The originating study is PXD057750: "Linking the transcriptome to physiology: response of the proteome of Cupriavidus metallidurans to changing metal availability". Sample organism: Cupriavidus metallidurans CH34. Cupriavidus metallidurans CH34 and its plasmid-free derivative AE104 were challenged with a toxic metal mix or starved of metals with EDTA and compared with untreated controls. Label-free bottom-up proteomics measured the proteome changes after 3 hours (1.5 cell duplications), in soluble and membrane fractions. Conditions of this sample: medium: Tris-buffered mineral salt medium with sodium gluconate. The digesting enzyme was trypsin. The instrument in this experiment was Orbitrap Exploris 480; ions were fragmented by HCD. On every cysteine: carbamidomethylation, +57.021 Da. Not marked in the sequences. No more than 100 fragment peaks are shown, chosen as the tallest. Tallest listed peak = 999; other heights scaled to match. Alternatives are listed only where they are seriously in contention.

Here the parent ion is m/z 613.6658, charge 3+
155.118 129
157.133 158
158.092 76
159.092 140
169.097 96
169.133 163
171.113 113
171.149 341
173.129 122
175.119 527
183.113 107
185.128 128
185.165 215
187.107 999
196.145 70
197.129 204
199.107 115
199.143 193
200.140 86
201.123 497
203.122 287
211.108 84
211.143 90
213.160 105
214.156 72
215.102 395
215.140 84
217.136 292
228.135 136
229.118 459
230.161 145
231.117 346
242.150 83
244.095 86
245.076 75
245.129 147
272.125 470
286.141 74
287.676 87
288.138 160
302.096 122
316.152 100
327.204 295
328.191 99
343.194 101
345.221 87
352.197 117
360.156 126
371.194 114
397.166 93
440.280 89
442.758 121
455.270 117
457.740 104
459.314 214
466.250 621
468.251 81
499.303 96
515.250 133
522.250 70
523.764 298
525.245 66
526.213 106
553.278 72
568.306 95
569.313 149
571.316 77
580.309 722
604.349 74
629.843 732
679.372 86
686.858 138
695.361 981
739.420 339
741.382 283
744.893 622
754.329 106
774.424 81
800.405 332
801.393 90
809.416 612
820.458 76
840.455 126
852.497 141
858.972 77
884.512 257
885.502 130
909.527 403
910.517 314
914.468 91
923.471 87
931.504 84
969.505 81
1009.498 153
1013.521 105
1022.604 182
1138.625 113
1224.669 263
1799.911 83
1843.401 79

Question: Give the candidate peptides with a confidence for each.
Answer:
#1 DVGVMLSDLGLGSHLVAR [high, 99%]

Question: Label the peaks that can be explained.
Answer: y1-17 158.092; y1 175.119; a2 187.107; b2 215.102; GLG internal 228.135; b3 272.125; DLG internal 286.141; GVM internal 288.138; LSD internal 316.152; y3-17 328.191; a4 343.194; y3 345.221; b4 371.194; y9(2+) 455.270; y11(2+) 569.313; y7 739.420; y8 852.497; y9 909.527; y10 1022.604; y12 1224.669

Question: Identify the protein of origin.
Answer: Transcriptional regulator, LysR family (Rmet_3570, Q1LHD4), residues 140 to 157.

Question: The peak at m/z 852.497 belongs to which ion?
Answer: m/z 852.497, ion y8, the last 8 residues (LGSHLVAR), charge 1+.

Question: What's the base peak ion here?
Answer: Peak m/z 187.107 -> a2: the first 2 residues (DV), charge 1+, minus CO.